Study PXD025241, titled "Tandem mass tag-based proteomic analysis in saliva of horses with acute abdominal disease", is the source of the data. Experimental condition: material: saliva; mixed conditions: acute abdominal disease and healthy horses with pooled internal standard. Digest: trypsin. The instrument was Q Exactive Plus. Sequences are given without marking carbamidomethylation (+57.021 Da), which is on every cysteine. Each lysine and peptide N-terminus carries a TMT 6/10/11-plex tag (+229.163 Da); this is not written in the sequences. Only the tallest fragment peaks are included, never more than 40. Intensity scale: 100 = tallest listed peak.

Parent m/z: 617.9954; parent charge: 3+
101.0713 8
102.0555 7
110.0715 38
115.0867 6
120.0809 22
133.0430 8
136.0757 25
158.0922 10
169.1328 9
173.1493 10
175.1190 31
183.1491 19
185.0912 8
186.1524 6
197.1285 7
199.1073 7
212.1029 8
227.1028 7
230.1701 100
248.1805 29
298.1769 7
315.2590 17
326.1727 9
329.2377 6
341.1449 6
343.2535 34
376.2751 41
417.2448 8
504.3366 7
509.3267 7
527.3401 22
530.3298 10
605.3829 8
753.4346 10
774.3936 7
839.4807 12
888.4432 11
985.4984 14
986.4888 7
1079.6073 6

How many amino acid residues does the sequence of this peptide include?
It has 14 residues.

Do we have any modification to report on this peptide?
No modification to report.

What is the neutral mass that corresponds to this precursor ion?
1850.964 Da = 3 × (m/z − 1.00728).

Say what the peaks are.
y1 +R 175.1190; y3 +LE 417.2448; y4 +I 530.3298; y6 +ED 774.3936; y7 +N 888.4432; y8 +P 985.4984; b1 +I 343.2535; b3 +PS 527.3401; b5 +PE 753.4346; y1-NH3 158.0922; b3-H2O 509.3267; a1 315.2590; internal PEN 341.1449; Imm-E 102.0555; cleaved tag 230.1701

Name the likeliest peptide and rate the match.
IPSPENPNEDILER (0.99)

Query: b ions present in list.
b1, b3 and b5.

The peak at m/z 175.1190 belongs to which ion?
m/z 175.1190, ion y1, the last residue (R), charge 1+.